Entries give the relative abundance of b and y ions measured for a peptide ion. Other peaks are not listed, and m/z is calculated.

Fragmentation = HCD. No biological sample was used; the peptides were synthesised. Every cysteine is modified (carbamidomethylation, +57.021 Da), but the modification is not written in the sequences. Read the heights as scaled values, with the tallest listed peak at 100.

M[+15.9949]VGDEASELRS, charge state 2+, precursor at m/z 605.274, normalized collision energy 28
247.111[74] b2,262.151[14] y2,304.133[19] b3,375.235[22] y3,
419.159[18] b4,504.278[11] y4,531.757[2] y10^2,548.202[10] b5,
552.753[14] b10^2,591.310[35] y5,619.239[5] b6,662.347[33] y6,
706.271[1] b7,791.389[18] y7,835.314[1] b8,906.416[16] y8,
963.438[100] y9,1062.506[8] y10

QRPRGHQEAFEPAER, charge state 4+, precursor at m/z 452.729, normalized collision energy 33
175.119[16] y1,236.629[29] y4^2,285.167[2] b2,287.491[5] b7^3,
304.162[7] y2,330.506[22] b8^3,354.185[17] b9^3,366.704[18] b6^2,
375.199[24] y3,430.734[11] b7^2,472.251[100] y4,495.255[61] b8^2,
530.773[77] b9^2,601.294[8] y5,604.308[47] b10^2,668.829[18] b11^2,
748.362[7] y6,819.400[1] y7

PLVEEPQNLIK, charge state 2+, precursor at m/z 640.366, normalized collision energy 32
147.113[13] y1,211.144[100] b2,260.197[8] y2,310.213[22] b3,
356.721[2] y6^2,373.281[4] y3,421.243[3] y7^2,439.255[11] b4,
487.324[7] y4,568.298[11] b5,615.382[2] y5,712.435[53] y6,
793.409[5] b7,841.478[17] y7,907.452[6] b8,970.520[38] y8,
1020.536[4] b9,1069.589[49] y9,1182.673[15] y10

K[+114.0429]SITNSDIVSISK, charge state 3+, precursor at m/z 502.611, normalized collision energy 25
147.113[5] y1,234.145[15] y2,267.168[5] y5^2,272.658[1] b4^2,
323.710[7] y6^2,329.680[2] b5^2,330.177[5] b2,347.229[6] y3,
373.196[7] b6^2,381.224[1] y7^2,424.740[3] y8^2,430.709[12] b7^2,
434.261[50] y4,443.261[15] b3,487.251[3] b8^2,533.329[100] y5,
536.785[1] b9^2,544.309[15] b4,580.301[1] b10^2,646.413[41] y6,
658.352[21] b5,745.384[5] b6,761.440[22] y7,848.472[12] y8,
860.411[46] b7,962.515[3] y9,973.495[10] b8

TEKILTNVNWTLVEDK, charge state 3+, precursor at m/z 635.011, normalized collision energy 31
147.113[66] y1,231.098[27] b2,262.140[54] y2,359.193[15] b3,
391.182[41] y3,400.729[12] b7^2,450.263[10] b8^2,472.277[29] b4,
490.251[56] y4,585.361[24] b5,600.325[10] b10^2,603.335[88] y5,
686.408[20] b6,704.383[100] y6,756.925[5] b13^2,800.451[46] b7,
890.462[63] y7,899.520[15] b8,1004.505[56] y8,1013.563[20] b9

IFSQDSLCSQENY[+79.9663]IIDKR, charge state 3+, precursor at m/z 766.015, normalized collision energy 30
175.119[37] y1,261.160[57] b2,303.214[97] y2,418.241[33] y3,
531.325[31] y4,644.409[28] y5,673.311[30] y10^2,753.326[38] y11^2,
809.868[16] y12^2,853.384[42] y13^2,910.898[63] y14^2,1001.482[15] y7,
1018.443[100] y16^2,1091.977[17] y17^2,1130.524[12] y8,1345.615[17] y10

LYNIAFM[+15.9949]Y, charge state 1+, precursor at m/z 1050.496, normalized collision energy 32
277.155[38] b2,329.117[37] y2,391.198[100] b3,476.185[24] y3,
504.282[19] b4,547.222[5] y4,575.319[14] b5,660.306[6] y5,
722.387[7] b6

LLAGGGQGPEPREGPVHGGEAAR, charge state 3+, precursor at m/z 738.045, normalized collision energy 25
227.175[30] b2,298.213[8] b3,349.172[3] y7^2,412.255[2] b5,
469.277[2] b6,475.744[5] y10^2,560.279[4] y6,597.336[4] b7,
654.357[2] b8,666.842[16] y13^2,697.338[2] y7,779.890[9] y15^2,
808.400[23] y16^2,826.929[2] b17^2,872.430[4] y17^2,880.452[3] b10,
900.940[8] y18^2,929.451[13] y19^2,957.962[39] y20^2,993.480[100] y21^2,
1050.022[5] y22^2,1515.791[1] b16

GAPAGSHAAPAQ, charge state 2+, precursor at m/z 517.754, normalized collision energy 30
129.066[9] b2,147.076[81] y1,218.114[18] y2,226.119[8] b3,
297.156[6] b4,315.166[97] y3,386.203[11] y4,444.720[11] b11^2,
453.725[100] y10^2,649.305[8] b8,720.342[39] b9,738.353[17] y8,
809.390[15] y9,817.395[5] b10,888.432[23] b11,906.443[15] y10

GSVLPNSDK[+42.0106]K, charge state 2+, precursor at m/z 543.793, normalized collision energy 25
244.129[30] b3,317.218[3] y2,357.213[14] b4,365.690[16] y6^2,
422.232[13] y7^2,471.766[1] y8^2,519.277[1] y4,633.320[2] y5,
730.373[100] y6,843.457[12] y7,942.525[1] y8

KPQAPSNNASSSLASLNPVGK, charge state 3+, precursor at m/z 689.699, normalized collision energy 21
147.113[3] y1,204.134[17] y2,226.155[1] b2,303.203[1] y3,
354.214[1] b3,400.255[26] y4,419.214[12] b8^2,425.251[11] b4,
449.771[4] y9^2,454.733[25] b9^2,493.287[2] y10^2,498.249[14] b10^2,
514.298[28] y5,536.803[2] y11^2,541.765[7] b11^2,580.320[4] y12^2,
585.281[16] b12^2,627.382[21] y6,641.823[23] b13^2,677.341[31] b14^2,
714.414[66] y7,720.857[15] b15^2,723.378[4] b7,777.400[6] b16^2,
785.452[100] y8,821.923[2] y17^2,834.421[15] b17^2,837.421[5] b8,
882.947[2] b18^2,898.536[18] y9,908.458[8] b9,932.482[7] b19^2,
960.992[2] b20^2,985.568[12] y10,995.490[5] b10,1072.600[9] y11,
1082.522[3] b11,1159.632[13] y12,1169.555[4] b12